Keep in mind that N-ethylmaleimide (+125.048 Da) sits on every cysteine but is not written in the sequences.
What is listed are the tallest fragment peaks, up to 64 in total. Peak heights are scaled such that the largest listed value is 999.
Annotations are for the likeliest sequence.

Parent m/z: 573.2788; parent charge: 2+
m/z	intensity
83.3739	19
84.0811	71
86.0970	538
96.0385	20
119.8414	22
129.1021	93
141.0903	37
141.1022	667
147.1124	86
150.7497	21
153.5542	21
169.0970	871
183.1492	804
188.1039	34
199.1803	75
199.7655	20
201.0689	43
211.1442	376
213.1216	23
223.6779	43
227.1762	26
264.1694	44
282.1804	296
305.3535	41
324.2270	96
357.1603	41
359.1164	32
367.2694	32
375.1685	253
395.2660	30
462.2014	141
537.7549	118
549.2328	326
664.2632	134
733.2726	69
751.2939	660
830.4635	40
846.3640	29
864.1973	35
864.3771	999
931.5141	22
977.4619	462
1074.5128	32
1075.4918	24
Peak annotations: y_1 +K at 147.1124, y_2 +C at 375.1685, y_3 +S at 462.2014, y_4 +S at 549.2328, y_5 +D at 664.2632, y_6 +S at 751.2939, y_7 +L at 864.3771, y_8 +I at 977.4619, y_9 +P at 1074.5128, y_9(2+) at 537.7549, b_2 +AP at 169.0970, b_3 +I at 282.1804, b_4 +L at 395.2660, y_1-H2O at 129.1021, y_2-H2O at 357.1603, y_6-H2O at 733.2726, y_7-H2O at 846.3640, b_3-H2O at 264.1694, a_2 at 141.1022, a_4 at 367.2694, int PI-CO at 183.1492, int IL-CO at 199.1803, int PI at 211.1442, int IL at 227.1762, int PIL at 324.2270, Imm-K-NH3 at 84.0811, Imm-L/I at 86.0970
First choice: APILSDSSCK
Match confidence: confident, 99%
Modified residues: only the fixed ones; Chemical formula: C48H80N12O18S; Mass error: -0.3 ppm; Intensity explained: 94%; Bonds covered: 9 of 9; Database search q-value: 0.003; Measured neutral mass: 1144.543 Da

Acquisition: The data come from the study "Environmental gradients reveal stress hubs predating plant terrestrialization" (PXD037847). The proteins underwent trypsin digestion. Fragmentation was carried out by HCD, with Q Exactive HF as the instrument.